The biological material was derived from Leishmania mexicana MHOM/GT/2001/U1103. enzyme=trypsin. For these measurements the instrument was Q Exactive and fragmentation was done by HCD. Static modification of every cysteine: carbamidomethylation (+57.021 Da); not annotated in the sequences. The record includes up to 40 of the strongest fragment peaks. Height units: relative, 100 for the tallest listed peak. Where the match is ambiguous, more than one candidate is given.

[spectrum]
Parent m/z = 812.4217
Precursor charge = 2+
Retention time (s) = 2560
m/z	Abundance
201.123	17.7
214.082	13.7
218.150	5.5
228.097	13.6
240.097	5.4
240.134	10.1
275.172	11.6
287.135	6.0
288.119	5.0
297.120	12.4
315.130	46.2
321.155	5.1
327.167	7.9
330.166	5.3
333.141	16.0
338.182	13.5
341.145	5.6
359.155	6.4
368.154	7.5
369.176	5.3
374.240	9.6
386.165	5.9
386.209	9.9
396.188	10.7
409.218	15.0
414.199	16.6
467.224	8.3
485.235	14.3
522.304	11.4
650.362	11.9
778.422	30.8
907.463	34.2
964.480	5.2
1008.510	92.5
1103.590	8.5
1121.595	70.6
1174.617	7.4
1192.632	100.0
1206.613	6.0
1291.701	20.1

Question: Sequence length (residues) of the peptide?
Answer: Its length is 15 residues.

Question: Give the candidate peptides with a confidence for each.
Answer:
  SSGTVALTEQQLAYR, confident, 99%

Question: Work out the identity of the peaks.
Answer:
201.123  TV internal
214.082  b3-H2O
315.130  b4-H2O
321.155  y2-NH3
333.141  b4
338.182  y2
341.145  TEQ-H2O internal
359.155  TEQ internal
368.154  EQQ-H2O internal
386.165  EQQ internal
409.218  y3
414.199  b5-H2O
485.235  b6-H2O
522.304  y4
650.362  y5
778.422  y6
907.463  y7
1008.510  y8
1103.590  y9-H2O
1121.595  y9
1174.617  y10-H2O
1192.632  y10
1291.701  y11

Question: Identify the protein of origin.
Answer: Uncharacterized protein (LMXM_34_0670, E9B5U7), residues 2473 to 2487.